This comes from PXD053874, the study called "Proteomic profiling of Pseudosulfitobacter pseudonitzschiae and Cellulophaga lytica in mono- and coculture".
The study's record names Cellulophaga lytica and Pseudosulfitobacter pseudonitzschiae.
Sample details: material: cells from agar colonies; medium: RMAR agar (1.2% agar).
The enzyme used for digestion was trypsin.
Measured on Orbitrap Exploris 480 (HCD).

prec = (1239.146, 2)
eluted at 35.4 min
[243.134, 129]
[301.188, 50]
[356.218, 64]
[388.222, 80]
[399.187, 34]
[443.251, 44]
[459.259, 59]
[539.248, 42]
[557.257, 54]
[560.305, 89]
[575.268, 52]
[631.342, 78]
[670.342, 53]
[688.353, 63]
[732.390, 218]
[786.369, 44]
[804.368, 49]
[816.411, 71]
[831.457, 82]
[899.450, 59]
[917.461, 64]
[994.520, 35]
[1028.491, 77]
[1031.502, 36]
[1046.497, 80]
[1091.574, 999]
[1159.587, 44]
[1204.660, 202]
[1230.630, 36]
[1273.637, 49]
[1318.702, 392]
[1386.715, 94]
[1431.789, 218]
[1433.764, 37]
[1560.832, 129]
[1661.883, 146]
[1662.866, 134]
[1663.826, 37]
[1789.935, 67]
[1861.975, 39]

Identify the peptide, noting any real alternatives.
IELSSSAQTEINLPYVTATASGPK
Confidence: near certain, 99%
Also possible: nothing close

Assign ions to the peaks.
y(3) at 301.188, y(4) at 388.222, y(5) at 459.259, y(6) at 560.305, y(7) at 631.342, y(8) at 732.390, y(9) at 831.457, y(10) at 994.520, y(11) at 1091.574, y(12) at 1204.660, y(13) at 1318.702, y(14) at 1431.789, y(15) at 1560.832, y(16) at 1661.883, y(17) at 1789.935, b(2) at 243.134, b(3) at 356.218, b(4) at 443.251, b(7) at 688.353, b(8) at 816.411, b(9) at 917.461, b(10) at 1046.497, b(11) at 1159.587, b(12) at 1273.637, b(13) at 1386.715, b(7)-H2O at 670.342, b(9)-H2O at 899.450, b(10)-H2O at 1028.491, precursor-NH3(2+) at 1230.630

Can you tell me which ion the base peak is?
m/z 1091.574 is due to y(11), that is, the last 11 residues (PYVTATASGPK), charge 1+.

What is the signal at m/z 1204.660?
For m/z 1204.660, the assignment is y(12): the last 12 residues (LPYVTATASGPK), charge 1+.

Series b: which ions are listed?
b2, b3, b4, b7, b8, b9, b10, b11, b12 and b13.

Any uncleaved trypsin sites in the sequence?
Missed cleavages: none.